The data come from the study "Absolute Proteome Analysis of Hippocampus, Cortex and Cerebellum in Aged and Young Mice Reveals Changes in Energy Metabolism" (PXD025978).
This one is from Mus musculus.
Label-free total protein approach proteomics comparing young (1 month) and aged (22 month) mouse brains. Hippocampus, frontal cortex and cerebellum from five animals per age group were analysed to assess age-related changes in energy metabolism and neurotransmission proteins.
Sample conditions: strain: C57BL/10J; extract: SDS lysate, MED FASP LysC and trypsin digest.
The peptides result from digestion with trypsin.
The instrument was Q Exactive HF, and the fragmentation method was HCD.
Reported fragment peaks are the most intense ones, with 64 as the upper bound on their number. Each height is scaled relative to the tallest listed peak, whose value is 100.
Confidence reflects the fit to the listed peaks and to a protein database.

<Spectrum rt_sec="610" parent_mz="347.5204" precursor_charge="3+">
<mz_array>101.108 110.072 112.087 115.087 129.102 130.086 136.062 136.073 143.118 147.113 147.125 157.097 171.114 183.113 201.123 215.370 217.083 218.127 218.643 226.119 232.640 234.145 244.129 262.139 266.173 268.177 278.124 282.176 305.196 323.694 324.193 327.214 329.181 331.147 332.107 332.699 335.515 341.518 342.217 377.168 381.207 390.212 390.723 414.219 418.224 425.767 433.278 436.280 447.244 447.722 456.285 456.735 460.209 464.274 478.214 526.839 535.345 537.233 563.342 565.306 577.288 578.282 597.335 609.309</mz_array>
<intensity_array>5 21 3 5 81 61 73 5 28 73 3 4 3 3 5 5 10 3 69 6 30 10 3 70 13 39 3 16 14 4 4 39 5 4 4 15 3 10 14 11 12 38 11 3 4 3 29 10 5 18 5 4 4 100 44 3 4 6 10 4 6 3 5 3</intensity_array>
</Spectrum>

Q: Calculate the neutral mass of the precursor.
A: The value is 1039.539 Da, the product of (m/z − 1.00728) and 3.

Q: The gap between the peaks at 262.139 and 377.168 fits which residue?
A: The separation is 115.029, consistent with aspartate (D) at residue mass 115.027.

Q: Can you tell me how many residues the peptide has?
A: It contains 9 residues.

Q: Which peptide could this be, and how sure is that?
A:
1) GLRHVTDDK 0.99

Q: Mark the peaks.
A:
- Imm-K, 101.108
- Imm-H, 110.072
- Imm-R-NH3, 112.087
- y1-H2O, 129.102
- y1-NH3, 130.086
- a2, 143.118
- y1, 147.113
- b2, 171.114
- internal VT-H2O, 183.113
- internal VT, 201.123
- internal TD, 217.083
- b4++, 232.640
- y2-H2O, 244.129
- y2, 262.139
- b5++, 282.176
- b6-H2O++, 323.694
- b3, 327.214
- internal TDD, 332.107
- b6++, 332.699
- precursor-H2O+++, 341.518
- y3, 377.168
- b7-H2O++, 381.207
- b7++, 390.212
- a4, 436.280
- b4-NH3, 447.244
- b8++, 447.722
- y4-H2O, 460.209
- b4, 464.274
- y4, 478.214
- a5, 535.345
- b5, 563.342
- y5, 577.288

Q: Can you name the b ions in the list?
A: b2, b3, b4, b5, b6, b7 and b8.

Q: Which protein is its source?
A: Adenylyl cyclase-associated protein 2 (Cap2, Q9CYT6), residues 276 to 284.